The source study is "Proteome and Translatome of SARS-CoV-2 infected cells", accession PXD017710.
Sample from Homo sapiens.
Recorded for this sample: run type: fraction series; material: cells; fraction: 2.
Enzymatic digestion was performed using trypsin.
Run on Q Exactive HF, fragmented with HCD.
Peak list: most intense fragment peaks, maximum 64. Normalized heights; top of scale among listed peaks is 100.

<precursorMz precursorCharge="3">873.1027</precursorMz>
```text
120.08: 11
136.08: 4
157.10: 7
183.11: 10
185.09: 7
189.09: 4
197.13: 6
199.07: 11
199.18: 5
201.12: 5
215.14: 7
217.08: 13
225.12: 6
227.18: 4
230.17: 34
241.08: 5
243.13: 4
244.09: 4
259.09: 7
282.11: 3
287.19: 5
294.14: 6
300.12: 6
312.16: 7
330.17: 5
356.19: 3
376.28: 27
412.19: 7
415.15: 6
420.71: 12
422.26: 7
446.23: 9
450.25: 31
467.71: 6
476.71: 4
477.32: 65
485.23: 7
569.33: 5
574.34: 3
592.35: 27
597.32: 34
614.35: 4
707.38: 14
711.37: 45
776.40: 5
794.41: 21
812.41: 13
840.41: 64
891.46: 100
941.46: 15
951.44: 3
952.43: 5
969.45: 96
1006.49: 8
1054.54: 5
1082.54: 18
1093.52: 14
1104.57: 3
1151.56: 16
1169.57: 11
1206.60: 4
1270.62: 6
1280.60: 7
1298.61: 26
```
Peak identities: 891.46 (y6), 969.45 (b6), 477.32 (y2), 840.41 (b5), 711.37 (b4), 230.17 (whole tag), 597.32 (b3), 450.25 (b2), 592.35 (y3), 376.28 (y1), 1298.61 (b9), 794.41 (y5), 1082.54 (b7), 1151.56 (b8-H2O), 941.46 (a6), 707.38 (y4), 1093.52 (y8), 812.41 (a5), 217.08 (internal SE), 120.08 (imm(F)), 1169.57 (b8), 199.07 (internal SE-H2O), 183.11 (internal LS-H2O), 446.23 (y6++), 1006.49 (y7), 312.16 (internal ELS-H2O), 1280.60 (b9-H2O), 185.09 (internal PS), 422.26 (a2), 259.09 (internal EE), 157.10 (internal PS-CO), 215.14 (internal EL-CO), 225.12 (internal EL-H2O), 300.12 (internal SDP), 1270.62 (a9), 415.15 (internal DPSD), 199.18 (internal IL-CO), 287.19 (b1), 241.08 (internal EE-H2O), 952.43 (b6-NH3), 776.40 (y5-H2O), 330.17 (internal ELS), 569.33 (a3), 1054.54 (a7), 201.12 (internal LS), 1206.60 (y9), 243.13 (internal EL), 136.08 (imm(Y)), 244.09 (internal NE), 189.09 (internal SE-CO), 227.18 (internal IL), 951.44 (b6-H2O), 574.34 (y3-H2O), 282.11 (internal SDP-H2O)
Peptide call: [TMT6plex]-GYFNEELSEILSDPSDDTK[TMT6plex] (near certain)
Monoisotopic mass: 2616.2849 Da
Precursor error: +0.5 ppm
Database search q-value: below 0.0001
Protein's organism: Homo sapiens
Order not shown by the fragments: none